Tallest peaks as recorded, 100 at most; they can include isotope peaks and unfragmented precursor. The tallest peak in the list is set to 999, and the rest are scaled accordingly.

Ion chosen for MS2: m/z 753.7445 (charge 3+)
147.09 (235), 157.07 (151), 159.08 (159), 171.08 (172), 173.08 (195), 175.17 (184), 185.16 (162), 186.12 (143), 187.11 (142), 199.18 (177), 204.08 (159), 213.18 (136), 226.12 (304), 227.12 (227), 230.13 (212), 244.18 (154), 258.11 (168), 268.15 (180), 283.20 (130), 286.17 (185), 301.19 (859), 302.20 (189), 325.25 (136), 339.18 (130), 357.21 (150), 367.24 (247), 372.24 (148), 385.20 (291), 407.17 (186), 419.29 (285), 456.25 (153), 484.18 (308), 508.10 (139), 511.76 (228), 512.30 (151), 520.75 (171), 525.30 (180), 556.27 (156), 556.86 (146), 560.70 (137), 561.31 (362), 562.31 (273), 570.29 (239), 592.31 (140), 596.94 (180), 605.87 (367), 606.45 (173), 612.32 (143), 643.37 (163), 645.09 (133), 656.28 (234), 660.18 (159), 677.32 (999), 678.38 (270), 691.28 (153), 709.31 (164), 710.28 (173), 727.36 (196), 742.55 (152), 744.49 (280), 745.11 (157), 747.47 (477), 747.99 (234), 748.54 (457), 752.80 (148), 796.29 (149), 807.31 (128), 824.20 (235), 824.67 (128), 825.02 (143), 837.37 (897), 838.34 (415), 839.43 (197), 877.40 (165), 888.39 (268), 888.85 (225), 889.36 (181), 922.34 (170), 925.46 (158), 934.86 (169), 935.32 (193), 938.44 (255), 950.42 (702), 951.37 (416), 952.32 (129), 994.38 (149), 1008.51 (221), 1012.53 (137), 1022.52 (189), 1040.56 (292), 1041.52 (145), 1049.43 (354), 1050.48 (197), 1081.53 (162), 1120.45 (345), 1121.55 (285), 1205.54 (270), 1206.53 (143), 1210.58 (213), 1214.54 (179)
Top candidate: SPTVVKGVAGGSVAVLC(cam)PYNRK
Est. probability: 99%
Could also be: none
Mods: carbamidomethylation on C17
Molecular formula: C99H167N29O29S
Calculated mass: 2258.2205 Da
Share of listed intensity explained: 40%
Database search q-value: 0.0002
From protein: Polymeric immunoglobulin receptor (PIGR, P01833)
Taxon: Homo sapiens
Annotation:
677.32  y5
837.37  y6
950.42  y7
951.37  y7 iso1
838.34  y6 iso1
605.87  b14^2+
1049.43  y8
1120.45  y9
484.18  b5
1040.56  b12
385.20  b4
419.29  y6^2+
1121.55  y9 iso1
678.38  y5 iso1
888.39  y17^2+
938.44  y18^2+
570.29  b13^2+
147.09  y1
747.99  prec-H2O^3+
1210.58  b14
1050.48  y8 iso1
1022.52  b12-H2O
286.17  b3 or y2-NH3
520.75  b12^2+
258.11  a3
456.25  a5
157.07  a2
1041.52  b12 iso1
612.32  b6
824.67  y16^2+

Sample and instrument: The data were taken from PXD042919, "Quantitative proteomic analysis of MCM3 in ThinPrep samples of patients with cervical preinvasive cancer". The sample was sourced from Homo sapiens. The sample: material: cervical cytology cells (ThinPrep liquid-based sample); method: Orbitrap Fusion Lumos, DDA. Proteins were cut into peptides with trypsin. Fragment masses are of low resolution, good to about 0.5 m/z.